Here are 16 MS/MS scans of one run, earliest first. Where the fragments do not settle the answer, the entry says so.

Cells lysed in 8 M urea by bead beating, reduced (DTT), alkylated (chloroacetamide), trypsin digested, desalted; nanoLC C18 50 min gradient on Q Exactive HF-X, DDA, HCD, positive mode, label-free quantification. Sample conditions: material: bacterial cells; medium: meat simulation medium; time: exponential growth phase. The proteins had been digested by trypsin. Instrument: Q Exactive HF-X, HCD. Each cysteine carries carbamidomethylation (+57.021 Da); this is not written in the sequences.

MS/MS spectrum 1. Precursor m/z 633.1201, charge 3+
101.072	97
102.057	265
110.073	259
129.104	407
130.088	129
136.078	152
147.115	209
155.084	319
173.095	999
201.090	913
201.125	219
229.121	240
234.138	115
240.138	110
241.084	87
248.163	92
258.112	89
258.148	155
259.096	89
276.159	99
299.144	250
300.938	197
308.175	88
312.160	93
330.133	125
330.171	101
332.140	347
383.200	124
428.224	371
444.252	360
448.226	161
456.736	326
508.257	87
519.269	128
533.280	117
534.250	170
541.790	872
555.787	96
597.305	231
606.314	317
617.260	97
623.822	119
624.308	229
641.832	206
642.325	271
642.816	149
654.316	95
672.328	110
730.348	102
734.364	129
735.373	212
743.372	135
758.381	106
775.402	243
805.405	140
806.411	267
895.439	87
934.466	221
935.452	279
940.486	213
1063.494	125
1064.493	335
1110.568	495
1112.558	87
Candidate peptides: not identified
Neutral mass: 1896.338 Da

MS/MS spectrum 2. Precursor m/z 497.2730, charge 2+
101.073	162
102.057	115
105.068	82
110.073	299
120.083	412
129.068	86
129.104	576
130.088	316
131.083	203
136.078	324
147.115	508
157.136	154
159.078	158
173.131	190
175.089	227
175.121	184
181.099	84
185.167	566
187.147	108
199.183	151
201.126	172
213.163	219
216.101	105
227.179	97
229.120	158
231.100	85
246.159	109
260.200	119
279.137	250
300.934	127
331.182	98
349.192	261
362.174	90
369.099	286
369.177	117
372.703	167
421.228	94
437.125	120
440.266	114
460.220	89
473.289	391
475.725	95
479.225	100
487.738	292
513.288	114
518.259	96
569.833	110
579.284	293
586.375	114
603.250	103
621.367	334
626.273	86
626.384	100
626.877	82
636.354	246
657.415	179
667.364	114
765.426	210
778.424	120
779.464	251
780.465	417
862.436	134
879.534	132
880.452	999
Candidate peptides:
1. IVNEYDIK: 30%
Neutral mass: 992.531 Da
Peak annotations: y(1)-NH3 at 130.09, Imm-Y at 136.08, y(1) at 147.12, a(2) at 185.17, b(2) at 213.16, y(2) at 260.20, y(7)-H2O at 862.44, y(7) at 880.45

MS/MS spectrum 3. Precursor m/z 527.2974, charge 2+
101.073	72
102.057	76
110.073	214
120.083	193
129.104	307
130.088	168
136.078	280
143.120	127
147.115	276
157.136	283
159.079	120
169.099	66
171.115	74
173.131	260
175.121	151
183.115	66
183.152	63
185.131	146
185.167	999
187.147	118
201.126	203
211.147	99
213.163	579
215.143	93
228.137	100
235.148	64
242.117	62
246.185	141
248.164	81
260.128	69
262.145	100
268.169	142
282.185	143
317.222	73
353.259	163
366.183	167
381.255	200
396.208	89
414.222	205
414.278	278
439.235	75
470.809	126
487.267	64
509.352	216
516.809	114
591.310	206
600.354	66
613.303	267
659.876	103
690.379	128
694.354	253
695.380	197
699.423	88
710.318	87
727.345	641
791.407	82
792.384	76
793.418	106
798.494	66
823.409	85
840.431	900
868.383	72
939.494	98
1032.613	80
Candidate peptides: unidentified
Neutral mass: 1052.580 Da

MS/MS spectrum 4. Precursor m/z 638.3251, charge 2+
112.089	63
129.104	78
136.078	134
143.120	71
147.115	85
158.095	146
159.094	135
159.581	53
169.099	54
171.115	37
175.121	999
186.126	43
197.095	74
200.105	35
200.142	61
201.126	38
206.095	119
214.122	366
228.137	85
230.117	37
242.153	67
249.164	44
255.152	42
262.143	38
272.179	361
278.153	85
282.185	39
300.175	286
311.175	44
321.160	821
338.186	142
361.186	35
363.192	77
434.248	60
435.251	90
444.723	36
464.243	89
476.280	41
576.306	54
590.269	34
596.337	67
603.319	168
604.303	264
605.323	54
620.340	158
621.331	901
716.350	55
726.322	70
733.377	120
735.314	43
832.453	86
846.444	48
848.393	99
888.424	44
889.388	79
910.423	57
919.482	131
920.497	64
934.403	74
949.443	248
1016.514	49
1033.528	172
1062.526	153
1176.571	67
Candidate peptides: not identified
Neutral mass: 1274.636 Da

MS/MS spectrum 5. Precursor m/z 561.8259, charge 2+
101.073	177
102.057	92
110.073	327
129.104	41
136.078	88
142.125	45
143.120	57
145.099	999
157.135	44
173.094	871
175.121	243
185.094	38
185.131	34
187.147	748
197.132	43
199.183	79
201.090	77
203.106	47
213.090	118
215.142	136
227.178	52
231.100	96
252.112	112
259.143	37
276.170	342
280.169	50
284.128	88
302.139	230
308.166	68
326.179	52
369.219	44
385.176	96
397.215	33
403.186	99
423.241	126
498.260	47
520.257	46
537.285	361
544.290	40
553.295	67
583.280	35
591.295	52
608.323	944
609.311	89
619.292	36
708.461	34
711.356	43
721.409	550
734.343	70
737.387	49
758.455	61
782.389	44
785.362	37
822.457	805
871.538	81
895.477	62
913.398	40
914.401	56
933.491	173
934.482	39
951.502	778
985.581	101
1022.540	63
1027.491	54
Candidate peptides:
1. HNIEIIIDR: 45%
Neutral mass: 1121.637 Da
Peak annotations: Imm-E at 102.06, Imm-H at 110.07, y(1) at 175.12, b(2) at 252.11, y(6) at 758.46, y(7) at 871.54, y(8) at 985.58
Probably co-isolated: TAETLANFTR, 2+, precursor 562.30. Ions: b(2) at 173.09, y(2) at 276.17, b(3) at 302.14, b(4) at 403.19, y(3) at 423.24, y(4) at 537.29, y(5) at 608.32, y(6) at 721.41, y(7) at 822.46, y(8) at 951.50, y(9) at 1022.54

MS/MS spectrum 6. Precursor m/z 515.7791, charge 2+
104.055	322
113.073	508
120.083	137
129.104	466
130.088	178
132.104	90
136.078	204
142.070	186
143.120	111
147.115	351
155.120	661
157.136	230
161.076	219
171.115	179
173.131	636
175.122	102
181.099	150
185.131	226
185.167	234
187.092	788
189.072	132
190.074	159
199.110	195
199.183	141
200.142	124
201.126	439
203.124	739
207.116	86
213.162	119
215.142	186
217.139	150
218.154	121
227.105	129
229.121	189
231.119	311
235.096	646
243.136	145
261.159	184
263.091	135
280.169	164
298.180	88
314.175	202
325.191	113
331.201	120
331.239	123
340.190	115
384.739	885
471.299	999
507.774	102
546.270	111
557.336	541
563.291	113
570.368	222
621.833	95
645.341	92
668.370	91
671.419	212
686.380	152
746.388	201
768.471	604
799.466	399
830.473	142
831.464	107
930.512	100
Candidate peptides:
1. MMPTVPLNK: 90%
Error: +8.3 ppm
Explained intensity: 34%
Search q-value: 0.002
Neutral mass: 1029.544 Da
Peak annotations: Imm-M at 104.06, y(1)-H2O at 129.10, y(1)-NH3 at 130.09, y(1) at 147.12, a(2) at 235.10, y(2) at 261.16, b(2) at 263.09, PTV-H2O internal at 280.17, PTV internal at 298.18, PLN internal at 325.19, y(7)++ at 384.74, y(4) at 471.30, y(5) at 570.37, y(6) at 671.42, y(7) at 768.47
Probably co-isolated: VMIEPEIAK, 2+, precursor 515.29. Ions: y(2) at 218.15, b(2) at 231.12, y(3) at 331.24, y(5) at 557.34, y(6) at 686.38, y(7) at 799.47, y(8) at 930.51

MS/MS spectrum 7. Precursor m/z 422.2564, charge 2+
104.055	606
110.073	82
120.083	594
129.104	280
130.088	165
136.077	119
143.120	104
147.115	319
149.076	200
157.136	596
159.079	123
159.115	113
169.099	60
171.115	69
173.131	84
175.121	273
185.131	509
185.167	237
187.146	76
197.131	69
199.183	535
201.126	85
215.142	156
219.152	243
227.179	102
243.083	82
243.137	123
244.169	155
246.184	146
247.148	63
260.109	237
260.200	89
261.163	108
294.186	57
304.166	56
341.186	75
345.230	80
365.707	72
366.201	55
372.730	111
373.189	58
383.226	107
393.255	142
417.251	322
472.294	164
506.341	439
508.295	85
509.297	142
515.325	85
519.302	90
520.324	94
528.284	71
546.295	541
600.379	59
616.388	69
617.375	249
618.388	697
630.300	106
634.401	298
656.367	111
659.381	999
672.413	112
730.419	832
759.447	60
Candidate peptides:
1. IAIELER: 95%
Error: +14.3 ppm
Explained intensity: 32%
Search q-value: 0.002
Neutral mass: 842.498 Da
Peak annotations: a(2) at 157.14, y(1) at 175.12, b(2) at 185.13, y(2) at 304.17, y(3) at 417.25, y(4)-H2O at 528.28, y(4) at 546.30, y(5) at 659.38, y(6) at 730.42

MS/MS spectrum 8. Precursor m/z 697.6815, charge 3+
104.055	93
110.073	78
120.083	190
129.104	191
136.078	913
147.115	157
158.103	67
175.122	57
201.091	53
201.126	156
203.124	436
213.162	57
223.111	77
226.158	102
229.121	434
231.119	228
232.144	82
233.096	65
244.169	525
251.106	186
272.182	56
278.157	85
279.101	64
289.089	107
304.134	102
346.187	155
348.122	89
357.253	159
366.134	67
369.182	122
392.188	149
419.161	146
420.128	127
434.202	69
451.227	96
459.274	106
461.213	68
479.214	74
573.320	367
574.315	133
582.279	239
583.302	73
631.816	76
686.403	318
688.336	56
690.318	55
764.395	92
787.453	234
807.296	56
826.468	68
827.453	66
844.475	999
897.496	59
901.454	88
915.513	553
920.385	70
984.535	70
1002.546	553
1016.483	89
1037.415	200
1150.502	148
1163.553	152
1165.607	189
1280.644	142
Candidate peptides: not identified
Neutral mass: 2090.023 Da

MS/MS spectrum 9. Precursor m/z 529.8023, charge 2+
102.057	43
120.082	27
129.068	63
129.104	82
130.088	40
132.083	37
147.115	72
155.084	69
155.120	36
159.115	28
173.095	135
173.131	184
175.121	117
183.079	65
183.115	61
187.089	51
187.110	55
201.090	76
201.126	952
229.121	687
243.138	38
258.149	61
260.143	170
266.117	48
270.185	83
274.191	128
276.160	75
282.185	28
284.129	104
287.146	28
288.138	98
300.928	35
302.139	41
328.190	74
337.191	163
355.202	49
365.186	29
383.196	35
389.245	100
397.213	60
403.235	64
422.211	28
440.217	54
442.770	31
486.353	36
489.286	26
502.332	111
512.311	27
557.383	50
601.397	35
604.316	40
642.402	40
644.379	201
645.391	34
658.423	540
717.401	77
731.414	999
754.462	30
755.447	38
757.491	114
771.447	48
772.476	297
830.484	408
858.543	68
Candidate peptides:
1. DLVSIQEVR: 85%
Error: +12.5 ppm
Explained intensity: 49%
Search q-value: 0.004
Neutral mass: 1057.590 Da
Peak annotations: Imm-E at 102.06, VS-CO internal at 159.12, y(1) at 175.12, VS internal at 187.11, a(2) at 201.13, b(2) at 229.12, y(2) at 274.19, b(3) at 328.19, b(4)-H2O at 397.21, y(3) at 403.24, y(5) at 644.38, y(6) at 731.41, y(7) at 830.48

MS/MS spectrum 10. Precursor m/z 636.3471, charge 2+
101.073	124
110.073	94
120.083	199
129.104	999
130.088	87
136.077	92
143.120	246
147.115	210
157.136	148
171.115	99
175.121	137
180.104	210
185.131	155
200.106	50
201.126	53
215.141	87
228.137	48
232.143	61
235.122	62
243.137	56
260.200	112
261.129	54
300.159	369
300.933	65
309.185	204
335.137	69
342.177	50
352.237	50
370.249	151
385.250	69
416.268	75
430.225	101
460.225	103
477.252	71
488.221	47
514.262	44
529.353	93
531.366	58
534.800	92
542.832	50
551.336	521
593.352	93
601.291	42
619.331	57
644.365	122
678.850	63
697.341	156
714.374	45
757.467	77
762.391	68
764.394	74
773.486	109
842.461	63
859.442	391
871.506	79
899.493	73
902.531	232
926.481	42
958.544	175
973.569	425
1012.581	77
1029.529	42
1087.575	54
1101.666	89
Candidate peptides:
1. LADLPPFNEQK: 80%
Neutral mass: 1270.680 Da
Peak annotations: Imm-Q at 101.07, Imm-F at 120.08, y(1)-H2O at 129.10, y(1)-NH3 at 130.09, y(1) at 147.12, a(2) at 157.14, b(2) at 185.13, b(3) at 300.16, y(7)++ at 430.23, PFNE internal at 488.22, y(6) at 762.39, y(7) at 859.44
Probably co-isolated: GIKAEEISALIK, 2+, precursor 636.39. Ions: b(2) at 171.12, y(2) at 260.20, b(4) at 370.25, y(7) at 773.49, b(9) at 899.49, y(8) at 902.53, y(9) at 973.57, b(10) at 1012.58, y(10) at 1101.67

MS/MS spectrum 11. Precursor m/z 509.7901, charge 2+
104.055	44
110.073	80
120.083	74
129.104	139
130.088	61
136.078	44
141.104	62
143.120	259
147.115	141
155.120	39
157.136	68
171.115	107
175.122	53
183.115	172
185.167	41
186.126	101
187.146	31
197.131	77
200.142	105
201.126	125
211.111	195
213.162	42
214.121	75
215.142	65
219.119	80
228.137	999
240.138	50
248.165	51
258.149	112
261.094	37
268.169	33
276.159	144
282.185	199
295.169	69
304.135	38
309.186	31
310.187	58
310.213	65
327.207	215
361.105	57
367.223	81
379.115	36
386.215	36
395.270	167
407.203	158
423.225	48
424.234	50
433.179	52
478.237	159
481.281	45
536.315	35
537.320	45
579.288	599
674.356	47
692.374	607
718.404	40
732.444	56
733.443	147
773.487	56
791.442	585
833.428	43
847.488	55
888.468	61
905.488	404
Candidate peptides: not identified
Neutral mass: 1017.566 Da

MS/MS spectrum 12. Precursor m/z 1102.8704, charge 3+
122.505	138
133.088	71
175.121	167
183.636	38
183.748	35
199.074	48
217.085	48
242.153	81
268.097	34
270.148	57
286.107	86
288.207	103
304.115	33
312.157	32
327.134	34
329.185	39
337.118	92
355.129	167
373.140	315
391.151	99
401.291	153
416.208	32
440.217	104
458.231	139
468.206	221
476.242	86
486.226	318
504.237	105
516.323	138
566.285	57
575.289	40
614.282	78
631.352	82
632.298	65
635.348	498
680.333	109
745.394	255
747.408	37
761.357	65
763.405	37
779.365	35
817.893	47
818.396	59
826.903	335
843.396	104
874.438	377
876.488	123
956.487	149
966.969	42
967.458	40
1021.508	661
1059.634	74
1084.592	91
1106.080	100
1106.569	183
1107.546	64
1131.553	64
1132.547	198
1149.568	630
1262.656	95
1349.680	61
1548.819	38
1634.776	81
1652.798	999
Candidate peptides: not identified
Neutral mass: 3305.589 Da

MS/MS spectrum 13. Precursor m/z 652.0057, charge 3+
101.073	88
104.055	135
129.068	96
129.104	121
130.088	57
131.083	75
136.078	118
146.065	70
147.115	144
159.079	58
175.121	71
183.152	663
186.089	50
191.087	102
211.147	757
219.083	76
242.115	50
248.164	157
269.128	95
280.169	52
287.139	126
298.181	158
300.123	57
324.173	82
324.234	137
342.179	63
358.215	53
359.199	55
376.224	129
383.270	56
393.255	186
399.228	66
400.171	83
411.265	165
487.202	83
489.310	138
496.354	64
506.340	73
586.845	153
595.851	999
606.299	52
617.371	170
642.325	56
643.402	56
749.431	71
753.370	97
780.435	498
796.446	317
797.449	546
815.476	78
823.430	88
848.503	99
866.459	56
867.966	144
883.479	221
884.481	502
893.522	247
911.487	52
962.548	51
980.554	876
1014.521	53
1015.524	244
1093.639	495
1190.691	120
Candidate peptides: unassigned
Neutral mass: 1952.995 Da

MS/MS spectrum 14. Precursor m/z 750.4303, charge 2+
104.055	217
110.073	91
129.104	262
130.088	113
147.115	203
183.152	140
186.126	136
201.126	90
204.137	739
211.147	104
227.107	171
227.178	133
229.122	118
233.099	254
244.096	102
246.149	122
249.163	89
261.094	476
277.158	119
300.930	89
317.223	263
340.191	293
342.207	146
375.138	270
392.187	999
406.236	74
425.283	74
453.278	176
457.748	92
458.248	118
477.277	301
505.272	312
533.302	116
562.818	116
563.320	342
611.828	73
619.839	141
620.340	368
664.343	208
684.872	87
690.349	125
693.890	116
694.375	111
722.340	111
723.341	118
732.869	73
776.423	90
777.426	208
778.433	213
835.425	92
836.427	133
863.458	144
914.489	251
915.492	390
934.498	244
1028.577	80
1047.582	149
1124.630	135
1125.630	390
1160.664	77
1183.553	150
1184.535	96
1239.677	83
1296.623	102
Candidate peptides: unassigned
Neutral mass: 1498.846 Da

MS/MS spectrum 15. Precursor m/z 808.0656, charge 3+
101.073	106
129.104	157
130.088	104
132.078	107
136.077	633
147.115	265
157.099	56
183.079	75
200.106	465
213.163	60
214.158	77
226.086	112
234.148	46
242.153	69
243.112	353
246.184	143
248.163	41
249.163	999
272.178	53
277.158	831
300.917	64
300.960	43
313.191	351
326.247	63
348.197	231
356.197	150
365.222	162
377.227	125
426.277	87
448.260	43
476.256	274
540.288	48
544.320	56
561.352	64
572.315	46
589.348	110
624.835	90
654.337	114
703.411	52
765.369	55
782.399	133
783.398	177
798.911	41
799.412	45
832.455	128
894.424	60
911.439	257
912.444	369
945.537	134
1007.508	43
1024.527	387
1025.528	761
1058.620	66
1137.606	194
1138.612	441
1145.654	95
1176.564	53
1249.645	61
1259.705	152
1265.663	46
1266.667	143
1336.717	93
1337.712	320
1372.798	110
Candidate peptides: unknown
Neutral mass: 2421.175 Da

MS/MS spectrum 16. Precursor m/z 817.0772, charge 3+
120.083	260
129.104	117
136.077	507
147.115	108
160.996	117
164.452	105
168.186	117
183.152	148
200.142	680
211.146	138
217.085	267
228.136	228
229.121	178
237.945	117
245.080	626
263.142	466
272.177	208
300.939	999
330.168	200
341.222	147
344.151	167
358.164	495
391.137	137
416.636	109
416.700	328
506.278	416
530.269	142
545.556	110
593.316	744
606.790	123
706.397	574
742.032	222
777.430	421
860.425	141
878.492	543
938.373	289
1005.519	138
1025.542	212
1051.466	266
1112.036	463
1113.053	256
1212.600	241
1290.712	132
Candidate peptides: no reliable match
Neutral mass: 2448.210 Da